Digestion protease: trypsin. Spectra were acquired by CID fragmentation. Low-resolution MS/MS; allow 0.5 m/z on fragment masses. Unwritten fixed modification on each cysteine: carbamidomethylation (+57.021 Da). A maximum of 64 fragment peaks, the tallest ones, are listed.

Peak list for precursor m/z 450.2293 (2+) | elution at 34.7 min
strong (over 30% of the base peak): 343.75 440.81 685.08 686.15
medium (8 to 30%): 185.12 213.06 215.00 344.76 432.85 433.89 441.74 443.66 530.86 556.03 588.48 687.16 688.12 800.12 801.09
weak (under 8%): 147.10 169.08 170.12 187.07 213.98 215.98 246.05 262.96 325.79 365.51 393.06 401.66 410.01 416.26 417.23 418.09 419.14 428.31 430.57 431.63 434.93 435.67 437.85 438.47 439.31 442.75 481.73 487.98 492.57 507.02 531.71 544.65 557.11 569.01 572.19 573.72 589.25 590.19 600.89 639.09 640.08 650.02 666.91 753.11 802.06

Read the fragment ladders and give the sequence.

Neutral precursor mass: 898.444 Da, from m/z 450.2293 at charge 2+.

The y series goes from the C-terminus, and its starting value is water plus a proton (19.018):
y2 246.05: +227.03 = a gap that fits A + R, or K/Q + V, or L/I + N (order open)
y3 393.06: +147.01 = F
y4 556.03: +162.97 = Y
y5 685.08: +129.05 = E
y6 800.12: +115.04 = D
From the final y ion to the full peptide (MH+): 99.33 = V

With a proton (1.007) as the starting point, the b ladder from the N-terminus reads:
b2 215.00: +213.99 = a gap that fits D + V, or L/I + T (order open)
b3 343.75: +128.75 = E
b4 507.02: +163.27 = Y
b6 753.11: +246.09 = a gap that fits D + M, or F + V, or M(+15.99) + V (order open)
Step from the last b ion to MH+ less water: 128.33 = K/Q

Joining the ladders at b 753.11 and y 246.05: 98.70 = V

VDEYFVK is the matched peptide, and its calculated mass is 898.444 Da. These steps cannot tell K from Q.

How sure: confident
Matched peaks: b3+ = 343.75, y5+ = 685.08, p-H2O++ = 440.81, b2+ = 215.00, y6+ = 800.12, y4+ = 556.03, y6+ M+1 = 801.09, b6+ = 753.11, y3+ = 393.06, y2+ = 246.05, y4+ M+1 = 557.11, b4+ = 507.02